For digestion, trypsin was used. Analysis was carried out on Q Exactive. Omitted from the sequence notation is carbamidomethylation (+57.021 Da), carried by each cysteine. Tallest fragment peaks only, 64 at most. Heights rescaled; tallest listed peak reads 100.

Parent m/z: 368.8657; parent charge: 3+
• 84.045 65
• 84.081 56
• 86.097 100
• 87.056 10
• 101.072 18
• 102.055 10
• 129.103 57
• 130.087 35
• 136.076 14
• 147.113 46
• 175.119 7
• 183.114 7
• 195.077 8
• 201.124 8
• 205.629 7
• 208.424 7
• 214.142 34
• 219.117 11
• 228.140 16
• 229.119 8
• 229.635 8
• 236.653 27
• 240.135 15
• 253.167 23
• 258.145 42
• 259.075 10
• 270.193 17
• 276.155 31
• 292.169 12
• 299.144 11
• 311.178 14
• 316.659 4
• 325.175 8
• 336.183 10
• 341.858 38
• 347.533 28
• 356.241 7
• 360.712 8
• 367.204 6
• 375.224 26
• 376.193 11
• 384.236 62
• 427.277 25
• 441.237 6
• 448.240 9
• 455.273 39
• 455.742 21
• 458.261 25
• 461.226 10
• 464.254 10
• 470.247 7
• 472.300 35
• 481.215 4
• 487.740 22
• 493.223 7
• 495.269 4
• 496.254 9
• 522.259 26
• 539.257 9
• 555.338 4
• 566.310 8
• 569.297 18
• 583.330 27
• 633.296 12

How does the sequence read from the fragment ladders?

The 3+ precursor ion, m/z 368.8657, has neutral mass 1103.575 Da.

y-ion series, C-terminus onward, starting at 19.018 (water plus a proton):
y1 147.113: +128.095 = K
y2 276.155: +129.042 = E
y3 375.224: +99.069 = V
y4 522.259: +147.035 = M(+15.99)
Step from the last y ion to MH+: 582.32 = a gap, not read here

The b ions, taken from the N-terminus, build up from a proton (1.007):
b2 270.193: +269.186 = a mass that would fit L/I + R
b3 384.236: +114.043 = N
b4 455.273: +71.037 = A
b5 583.330: +128.057 = Q

That gives (269.186 Da)NAQM(ox)VEK; these steps do not settle the rest.

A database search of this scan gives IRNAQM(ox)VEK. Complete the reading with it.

IR accounts for the 269.186 gap (calc. 269.185).
Peptide mass: 1103.576 Da (calculated).

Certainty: very high
Ions assigned:
86.097,immonium L/I
84.045,immonium E-H2O
384.236,b3
129.103,y1-H2O
84.081,immonium K-NH3
147.113,y1
258.145,y2-H2O
455.273,b4
130.087,y1-NH3
276.155,y2
347.533,precursor-CH4SO^3+
583.330,b5
375.224,y3
522.259,y4
458.261,y4-CH4SO
427.277,a4
253.167,b2-NH3
487.740,y8-NH3^2+
101.072,immonium Q
270.193,b2
228.140,b4^2+
292.169,b5^2+
633.296,y5-NH3
87.056,immonium N
102.055,immonium E
464.254,y8-CH4SO^2+
496.254,y8^2+
229.119,int VE
201.124,int VE-CO
566.310,b5-NH3
470.247,int RNAQ
356.241,a3
316.659,y5-H2O^2+
555.338,a5